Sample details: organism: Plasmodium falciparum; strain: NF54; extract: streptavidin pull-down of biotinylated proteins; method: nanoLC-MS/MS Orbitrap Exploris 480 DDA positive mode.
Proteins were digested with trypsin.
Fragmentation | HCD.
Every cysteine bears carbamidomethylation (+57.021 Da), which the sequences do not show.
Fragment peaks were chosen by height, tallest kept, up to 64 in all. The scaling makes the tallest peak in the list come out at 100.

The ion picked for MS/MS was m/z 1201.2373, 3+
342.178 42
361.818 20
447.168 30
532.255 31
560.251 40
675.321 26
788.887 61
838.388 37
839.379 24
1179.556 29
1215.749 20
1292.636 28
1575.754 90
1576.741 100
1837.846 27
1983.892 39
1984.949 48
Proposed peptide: SMNNIYNVNNINNIFNFPADLNNLYNNHYK
Certainty: 60%
Not ruled out: other 40%
Fragment assignments: internal NNI (342.178), b4 (447.168), a5 (532.255), b5 (560.251), y5 (675.321), y6 (838.388), y9 (1179.556), y10 (1292.636), y13 (1575.754)